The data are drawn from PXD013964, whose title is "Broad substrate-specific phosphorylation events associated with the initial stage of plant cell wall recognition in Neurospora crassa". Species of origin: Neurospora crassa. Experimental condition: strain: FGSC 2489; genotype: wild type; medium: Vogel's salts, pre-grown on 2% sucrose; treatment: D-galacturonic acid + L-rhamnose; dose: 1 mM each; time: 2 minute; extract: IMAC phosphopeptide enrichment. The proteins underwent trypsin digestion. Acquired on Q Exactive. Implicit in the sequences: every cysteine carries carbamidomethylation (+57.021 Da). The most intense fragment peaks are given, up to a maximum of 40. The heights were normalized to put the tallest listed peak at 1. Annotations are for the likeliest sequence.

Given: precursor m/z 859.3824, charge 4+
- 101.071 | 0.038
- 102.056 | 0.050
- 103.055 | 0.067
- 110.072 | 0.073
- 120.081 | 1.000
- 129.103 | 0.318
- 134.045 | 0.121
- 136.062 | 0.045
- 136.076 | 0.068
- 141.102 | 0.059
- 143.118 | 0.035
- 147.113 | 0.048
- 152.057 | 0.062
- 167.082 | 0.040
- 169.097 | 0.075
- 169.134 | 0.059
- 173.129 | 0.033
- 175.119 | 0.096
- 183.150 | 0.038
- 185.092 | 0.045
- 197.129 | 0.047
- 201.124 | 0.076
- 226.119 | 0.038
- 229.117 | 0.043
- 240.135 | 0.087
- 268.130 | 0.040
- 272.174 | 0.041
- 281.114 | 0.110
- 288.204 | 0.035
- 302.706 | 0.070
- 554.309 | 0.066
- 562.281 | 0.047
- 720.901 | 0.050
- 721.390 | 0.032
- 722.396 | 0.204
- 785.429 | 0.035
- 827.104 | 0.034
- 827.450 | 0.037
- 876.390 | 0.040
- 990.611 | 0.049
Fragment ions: 175.119 y1, 272.174 y2, 554.309 y5, 722.396 y7, 102.056 immonium E
Proposed sequence: KS(+79.97)PVLEDDDLESDGDDKMVSEAEKPAPANPR
How sure: speculative, 30%
Could also be: KSPVLEDDDLESDGDDKMVS(+79.97)EAEKPAPANPR - speculative, 15%; KSPVLEDDDLES(+79.97)DGDDKMVSEAEKPAPANPR - speculative, 10%
Too few site-determining ions to place the modification firmly.
Neutral mass: 3433.500 Da